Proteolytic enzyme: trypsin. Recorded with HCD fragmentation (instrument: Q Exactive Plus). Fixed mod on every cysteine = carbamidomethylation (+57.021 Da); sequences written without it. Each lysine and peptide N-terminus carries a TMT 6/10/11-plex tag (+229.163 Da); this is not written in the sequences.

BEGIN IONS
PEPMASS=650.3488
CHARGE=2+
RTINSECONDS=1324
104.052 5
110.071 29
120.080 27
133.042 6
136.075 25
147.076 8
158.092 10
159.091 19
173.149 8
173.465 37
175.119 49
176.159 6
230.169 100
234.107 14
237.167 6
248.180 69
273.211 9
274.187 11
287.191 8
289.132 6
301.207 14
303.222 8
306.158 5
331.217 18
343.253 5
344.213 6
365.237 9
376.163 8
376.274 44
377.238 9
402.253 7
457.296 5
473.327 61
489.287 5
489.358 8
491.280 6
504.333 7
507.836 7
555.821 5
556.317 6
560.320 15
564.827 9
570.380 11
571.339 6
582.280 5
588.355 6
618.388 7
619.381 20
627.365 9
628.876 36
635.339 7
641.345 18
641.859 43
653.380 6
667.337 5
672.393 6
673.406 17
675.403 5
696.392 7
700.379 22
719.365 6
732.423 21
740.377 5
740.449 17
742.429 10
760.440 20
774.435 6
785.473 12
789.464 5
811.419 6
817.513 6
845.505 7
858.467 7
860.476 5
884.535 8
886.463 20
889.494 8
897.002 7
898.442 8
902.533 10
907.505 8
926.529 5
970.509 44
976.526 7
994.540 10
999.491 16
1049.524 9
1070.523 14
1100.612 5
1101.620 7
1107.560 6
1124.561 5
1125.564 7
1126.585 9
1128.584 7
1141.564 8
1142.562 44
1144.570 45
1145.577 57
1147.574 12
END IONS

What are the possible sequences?
ATSALSFSMR [near certain, 99%]

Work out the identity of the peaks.
230.169 [tag ion] | 175.119 [y1+] | 120.080 [Imm-F] | 760.440 [b6+] | 641.345 [parent-H2O++] | 673.406 [b5+] | 999.491 [y9+] | 560.320 [b4+] | 301.207 [b1+] | 994.540 [b8+] | 742.429 [b6-H2O+] | 158.092 [y1-NH3+] | 273.211 [a1+] | 889.494 [b7-H2O+] | 898.442 [y8+] | 907.505 [b7+] | 376.163 [y3-NH3+] | 402.253 [b2+] | 976.526 [b8-H2O+] | 1125.564 [b9+] | 289.132 [y2-NH3+] | 811.419 [y7+] | 1107.560 [b9-H2O+] | 104.052 [Imm-M] | 489.287 [b3+] | 740.377 [y6+] | 306.158 [y2+]

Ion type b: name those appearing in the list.
b1, b2, b3, b4, b5, b6, b7, b8 and b9.

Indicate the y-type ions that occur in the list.
y1, y2, y6, y7, y8 and y9.

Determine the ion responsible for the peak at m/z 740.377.
The peak at m/z 740.377 is y6+: the last 6 residues (LSFSMR), charge 1+.